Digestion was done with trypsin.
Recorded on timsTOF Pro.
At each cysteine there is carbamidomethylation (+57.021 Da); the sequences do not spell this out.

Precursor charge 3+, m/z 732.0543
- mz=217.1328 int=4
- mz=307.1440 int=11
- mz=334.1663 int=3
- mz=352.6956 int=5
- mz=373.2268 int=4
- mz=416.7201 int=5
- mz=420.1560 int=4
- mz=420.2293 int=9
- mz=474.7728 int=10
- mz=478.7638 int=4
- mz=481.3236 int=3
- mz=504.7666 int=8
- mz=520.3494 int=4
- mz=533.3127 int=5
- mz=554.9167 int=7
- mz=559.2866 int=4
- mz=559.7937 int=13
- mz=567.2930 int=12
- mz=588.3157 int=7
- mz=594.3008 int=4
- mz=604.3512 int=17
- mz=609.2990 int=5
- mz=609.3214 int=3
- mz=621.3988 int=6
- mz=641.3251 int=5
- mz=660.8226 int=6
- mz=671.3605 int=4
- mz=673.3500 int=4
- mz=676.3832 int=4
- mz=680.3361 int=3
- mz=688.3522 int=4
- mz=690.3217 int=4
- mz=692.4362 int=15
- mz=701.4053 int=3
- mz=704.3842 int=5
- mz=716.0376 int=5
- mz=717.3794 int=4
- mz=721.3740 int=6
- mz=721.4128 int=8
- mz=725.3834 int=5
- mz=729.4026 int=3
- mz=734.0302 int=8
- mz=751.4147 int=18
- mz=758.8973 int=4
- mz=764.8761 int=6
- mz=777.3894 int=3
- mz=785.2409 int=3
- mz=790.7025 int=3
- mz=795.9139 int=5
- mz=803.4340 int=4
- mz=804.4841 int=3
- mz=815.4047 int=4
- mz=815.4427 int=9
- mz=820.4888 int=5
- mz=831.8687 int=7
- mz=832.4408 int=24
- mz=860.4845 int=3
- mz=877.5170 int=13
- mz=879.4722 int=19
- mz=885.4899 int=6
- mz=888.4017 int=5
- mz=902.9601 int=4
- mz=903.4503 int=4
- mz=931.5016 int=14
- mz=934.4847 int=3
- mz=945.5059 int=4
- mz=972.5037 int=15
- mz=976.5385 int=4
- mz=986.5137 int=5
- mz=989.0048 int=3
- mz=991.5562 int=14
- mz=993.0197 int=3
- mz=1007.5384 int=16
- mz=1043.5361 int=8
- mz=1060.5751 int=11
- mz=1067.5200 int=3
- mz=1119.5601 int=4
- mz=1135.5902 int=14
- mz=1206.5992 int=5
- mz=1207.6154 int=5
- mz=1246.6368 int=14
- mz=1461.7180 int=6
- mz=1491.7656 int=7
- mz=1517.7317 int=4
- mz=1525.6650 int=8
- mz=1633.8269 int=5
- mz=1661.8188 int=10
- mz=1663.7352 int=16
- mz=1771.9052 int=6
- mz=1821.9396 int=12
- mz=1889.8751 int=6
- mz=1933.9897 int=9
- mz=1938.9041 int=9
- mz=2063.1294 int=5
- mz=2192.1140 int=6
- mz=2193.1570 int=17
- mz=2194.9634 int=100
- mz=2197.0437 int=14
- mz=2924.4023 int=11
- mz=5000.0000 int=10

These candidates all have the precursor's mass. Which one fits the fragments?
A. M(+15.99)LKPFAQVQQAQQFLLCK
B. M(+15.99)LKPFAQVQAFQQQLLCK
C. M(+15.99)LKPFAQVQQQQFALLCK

Answer: C

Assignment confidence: good, 85%
Lower-ranked matches: MLKP(+15.99)FAQVQQQQFALLCK (speculative, 10%)
Annotation, assuming the first:
307.1440,y2
352.6956,b6^2
373.2268,int(KPF)
416.7201,b7^2
420.2293,y3
533.3127,y4
559.7937,y9-NH3^2
604.3512,y5
673.3500,y11-NH3^2
676.3832,a6
704.3842,b6
751.4147,y6
795.9139,b13^2
815.4047,b7-NH3
832.4408,b7
879.4722,y7
931.5016,b8
1007.5384,y8
1135.5902,y9
1246.6368,y10-NH3
1661.8188,b14